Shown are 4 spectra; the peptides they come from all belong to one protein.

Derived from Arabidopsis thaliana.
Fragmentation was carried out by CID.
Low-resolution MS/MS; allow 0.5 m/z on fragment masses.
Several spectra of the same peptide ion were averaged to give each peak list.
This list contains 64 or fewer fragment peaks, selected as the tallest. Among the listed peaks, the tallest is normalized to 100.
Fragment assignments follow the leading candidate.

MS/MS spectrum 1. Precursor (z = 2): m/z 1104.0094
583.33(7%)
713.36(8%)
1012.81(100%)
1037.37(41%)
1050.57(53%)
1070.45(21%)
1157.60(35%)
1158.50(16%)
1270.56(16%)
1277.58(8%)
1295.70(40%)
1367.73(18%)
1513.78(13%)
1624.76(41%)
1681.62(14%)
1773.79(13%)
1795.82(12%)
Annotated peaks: 583.33 y5, 1050.57 b7, 1070.45 y10, 1157.60 y11, 1158.50 y11 isotope, 1270.56 y12, 1277.58 b10-H2O, 1295.70 b10, 1513.78 y15, 1624.76 b13, 1681.62 b14, 1773.79 y17, 1795.82 b15
Likeliest peptide: (+304.21)-EMEDGALSSAAEEGNFVF 0.99

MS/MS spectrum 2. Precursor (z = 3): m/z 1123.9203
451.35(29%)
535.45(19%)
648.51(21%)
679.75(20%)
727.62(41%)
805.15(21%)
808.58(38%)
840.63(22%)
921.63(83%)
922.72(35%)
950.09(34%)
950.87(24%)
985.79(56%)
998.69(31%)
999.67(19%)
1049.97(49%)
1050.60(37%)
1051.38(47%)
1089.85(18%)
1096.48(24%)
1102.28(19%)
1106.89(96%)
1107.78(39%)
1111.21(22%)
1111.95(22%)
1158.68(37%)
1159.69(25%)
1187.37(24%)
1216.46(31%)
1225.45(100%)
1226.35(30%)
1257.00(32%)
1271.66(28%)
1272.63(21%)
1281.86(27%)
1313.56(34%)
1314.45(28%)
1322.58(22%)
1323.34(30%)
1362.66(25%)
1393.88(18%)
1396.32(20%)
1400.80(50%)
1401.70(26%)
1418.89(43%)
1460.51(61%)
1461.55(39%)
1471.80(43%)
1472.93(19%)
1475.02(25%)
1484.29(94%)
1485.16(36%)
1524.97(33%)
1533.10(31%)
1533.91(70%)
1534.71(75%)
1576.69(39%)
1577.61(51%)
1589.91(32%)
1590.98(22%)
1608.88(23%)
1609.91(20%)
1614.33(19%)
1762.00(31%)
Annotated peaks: 451.35 y1, 535.45 b2, 648.51 b3, 727.62 y3, 805.15 y11++, 808.58 b4, 840.63 y4, 921.63 b5, 922.72 b5 isotope, 950.09 b14++, 985.79 b15++, 998.69 y6, 999.67 y6 isotope, 1049.97 b16++, 1106.89 b17++, 1158.68 y7, 1159.69 y7 isotope, 1225.45 y19++, 1271.66 y8, 1272.63 y8 isotope, 1281.86 y20++, 1322.58 b21++, 1400.80 y9, 1401.70 y9 isotope, 1460.51 b23++, 1471.80 y10, 1472.93 y10 isotope, 1475.02 b10 or y23-H2O++, 1589.91 b11, 1590.98 b11 isotope, 1608.88 y11, 1609.91 y11 isotope, 1762.00 b13
Likeliest peptide: (+304.21)-VMLC(+57.02)IPQQTVDTAHAEIC(+57.02)GTIFEK(+304.21) 0.99

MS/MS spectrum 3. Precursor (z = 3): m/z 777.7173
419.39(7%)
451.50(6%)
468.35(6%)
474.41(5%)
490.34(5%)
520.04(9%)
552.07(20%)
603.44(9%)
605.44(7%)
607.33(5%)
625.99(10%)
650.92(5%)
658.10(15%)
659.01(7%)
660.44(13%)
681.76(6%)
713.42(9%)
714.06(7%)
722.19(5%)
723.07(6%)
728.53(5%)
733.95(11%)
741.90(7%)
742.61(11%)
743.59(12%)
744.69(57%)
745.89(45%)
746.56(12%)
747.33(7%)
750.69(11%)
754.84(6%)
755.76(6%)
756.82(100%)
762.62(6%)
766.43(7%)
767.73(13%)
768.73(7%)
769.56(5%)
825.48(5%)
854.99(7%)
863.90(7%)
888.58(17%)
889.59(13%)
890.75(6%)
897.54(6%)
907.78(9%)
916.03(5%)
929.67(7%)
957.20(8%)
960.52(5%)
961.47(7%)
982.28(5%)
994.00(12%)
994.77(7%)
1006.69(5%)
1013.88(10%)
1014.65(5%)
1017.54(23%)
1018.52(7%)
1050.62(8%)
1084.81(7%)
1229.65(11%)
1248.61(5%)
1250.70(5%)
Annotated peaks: 419.39 b1, 474.41 y4, 490.34 b2, 552.07 y10++, 603.44 b3, 605.44 y5, 650.92 b10++, 658.10 y12++, 660.44 b4, 742.61 y6, 888.58 b6, 929.67 b15++, 957.20 y18++, 960.52 y8, 994.00 b16++, 1017.54 b7, 1018.52 b7 isotope, 1050.62 b17++, 1229.65 b9
Likeliest peptide: (+304.21)-NALGIDEPDAAAM(+15.99)HMEIGR 0.98

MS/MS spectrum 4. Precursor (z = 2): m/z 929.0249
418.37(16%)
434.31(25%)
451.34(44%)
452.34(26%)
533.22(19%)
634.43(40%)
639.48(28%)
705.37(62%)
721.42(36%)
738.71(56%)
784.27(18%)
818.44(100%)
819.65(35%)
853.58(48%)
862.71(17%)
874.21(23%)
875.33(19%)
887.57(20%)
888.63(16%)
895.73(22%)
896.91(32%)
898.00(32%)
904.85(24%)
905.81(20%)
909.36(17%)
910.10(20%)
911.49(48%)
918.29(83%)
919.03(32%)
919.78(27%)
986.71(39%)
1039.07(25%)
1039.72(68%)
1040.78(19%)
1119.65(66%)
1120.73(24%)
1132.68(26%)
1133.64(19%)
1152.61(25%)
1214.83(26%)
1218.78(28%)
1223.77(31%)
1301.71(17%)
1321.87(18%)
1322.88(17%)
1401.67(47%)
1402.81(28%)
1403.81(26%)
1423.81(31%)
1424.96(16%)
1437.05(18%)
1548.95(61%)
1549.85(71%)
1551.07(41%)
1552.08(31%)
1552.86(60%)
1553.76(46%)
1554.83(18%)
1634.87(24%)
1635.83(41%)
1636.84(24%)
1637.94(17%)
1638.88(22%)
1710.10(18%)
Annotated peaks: 434.31 b1, 451.34 y1, 634.43 b3, 639.48 y3, 705.37 b4, 738.71 y4, 818.44 b5, 853.58 y5, 887.57 b6-H2O, 1039.72 y7, 1040.78 y7 isotope, 1119.65 b8, 1120.73 b8 isotope, 1152.61 y8, 1218.78 b9, 1223.77 y9, 1301.71 b10-H2O, 1423.81 y11, 1424.96 y11 isotope
Likeliest peptide: (+304.21)-EAEAISVDVTSK(+304.21) 0.99

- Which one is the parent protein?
  Protein TIC110, chloroplastic (TIC110, Q8LPR9).

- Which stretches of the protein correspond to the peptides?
  NALGIDEPDAAAMHMEIGR (221-239), EAEAISVDVTSK (461-472), VMLCIPQQTVDTAHAEICGTIFEK (545-568), EMEDGALSSAAEEGNFVF (999-1016).

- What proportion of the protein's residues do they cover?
  73 of 1016 residues covered (7%).